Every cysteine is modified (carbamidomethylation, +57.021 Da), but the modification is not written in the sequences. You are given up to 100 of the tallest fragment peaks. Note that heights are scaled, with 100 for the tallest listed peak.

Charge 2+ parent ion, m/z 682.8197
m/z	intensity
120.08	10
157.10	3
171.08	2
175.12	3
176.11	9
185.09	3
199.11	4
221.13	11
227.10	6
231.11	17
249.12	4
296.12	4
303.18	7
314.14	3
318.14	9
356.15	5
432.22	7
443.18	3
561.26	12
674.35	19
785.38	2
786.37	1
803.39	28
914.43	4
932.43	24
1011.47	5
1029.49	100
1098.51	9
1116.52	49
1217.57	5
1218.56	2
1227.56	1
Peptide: FTSPEELEEQR
Probability correct: 99%
Alternatives: none close
PTMs: none
Molecular formula: C58H89N15O23
Explained intensity: 96%
Bonds covered: 10 of 10
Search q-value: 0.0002
Assignments: [(120.08, "immonium F"), (157.10, "internal-SP-CO"), (175.12, "y1"), (185.09, "internal-SP"), (199.11, "internal-PE-CO"), (221.13, "a2"), (227.10, "internal-PE"), (231.11, "b2-H2O"), (249.12, "b2"), (296.12, "internal-SPE-H2O"), (303.18, "y2"), (314.14, "internal-SPE"), (318.14, "b3-H2O"), (356.15, "internal-PEE"), (432.22, "y3"), (443.18, "internal-SPEE"), (561.26, "y4"), (674.35, "y5"), (785.38, "y6-H2O"), (786.37, "b7-H2O"), (803.39, "y6"), (914.43, "y7-H2O"), (932.43, "y7"), (1011.47, "y8-H2O"), (1029.49, "y8"), (1098.51, "y9-H2O"), (1116.52, "y9"), (1217.57, "y10")]

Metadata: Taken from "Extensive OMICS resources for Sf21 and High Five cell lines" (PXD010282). Species in the dataset: Spodoptera frugiperda and Trichoplusia ni. Sample conditions: strain: High Five; material: cells; extract: tryptic peptides, high pH reversed-phase prefractionated; method: MaxQuant Andromeda peak list, HCD FTMS. Enzymatic digestion was performed using trypsin. Processing: isotope clusters collapsed and converted to charge 1; other peaks left as measured.